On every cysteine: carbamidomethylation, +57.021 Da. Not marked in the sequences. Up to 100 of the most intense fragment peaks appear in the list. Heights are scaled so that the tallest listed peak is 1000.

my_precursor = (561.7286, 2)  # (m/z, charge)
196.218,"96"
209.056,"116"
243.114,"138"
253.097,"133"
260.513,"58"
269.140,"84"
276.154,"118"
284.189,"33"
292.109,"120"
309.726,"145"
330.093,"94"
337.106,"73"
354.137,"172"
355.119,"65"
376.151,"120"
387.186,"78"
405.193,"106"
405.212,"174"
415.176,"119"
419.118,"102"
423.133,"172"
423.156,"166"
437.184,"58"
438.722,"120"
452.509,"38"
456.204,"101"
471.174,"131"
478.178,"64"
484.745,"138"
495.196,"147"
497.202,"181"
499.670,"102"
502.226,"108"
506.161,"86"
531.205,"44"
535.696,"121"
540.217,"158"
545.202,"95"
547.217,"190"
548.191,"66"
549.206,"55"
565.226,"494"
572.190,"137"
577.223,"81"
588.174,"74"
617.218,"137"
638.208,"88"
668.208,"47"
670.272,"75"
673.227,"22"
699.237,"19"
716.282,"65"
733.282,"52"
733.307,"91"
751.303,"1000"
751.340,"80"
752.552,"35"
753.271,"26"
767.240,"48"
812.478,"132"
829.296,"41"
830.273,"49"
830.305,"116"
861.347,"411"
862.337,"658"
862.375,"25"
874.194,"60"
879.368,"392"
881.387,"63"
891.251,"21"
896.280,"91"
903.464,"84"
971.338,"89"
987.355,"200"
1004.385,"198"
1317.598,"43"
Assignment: ENQWCEEK (confidence 0.99)
Modified residues: only the fixed ones | Calculated monoisotopic mass: 1121.4448 Da | Mass error: -1.9 ppm | Matched intensity: 46% | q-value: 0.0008 | Residues the ladder does not order: E7-K8
Labelled peaks:
y2: 276.15
y3: 405.19
y4: 565.23
y5: 751.30
y5^2+: 376.15
y6: 879.37
y7^2+: 497.20
y3-H2O: 387.19
y4-H2O: 547.22
y4-NH3: 548.19
y5-H2O: 733.31
y6-H2O: 861.35
y6-NH3: 862.34
b3-H2O: 354.14
b3-NH3: 355.12
b4-H2O: 540.22
b6-H2O: 829.30
b6-NH3: 830.27
internal-CEE: 419.12

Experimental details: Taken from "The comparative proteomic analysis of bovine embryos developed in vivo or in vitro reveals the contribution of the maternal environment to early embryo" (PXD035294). organism=Bos taurus. The sample: material: pool of 4 embryos; time: 4-6 cell stage. Protease: trypsin. MS/MS acquired on timsTOF.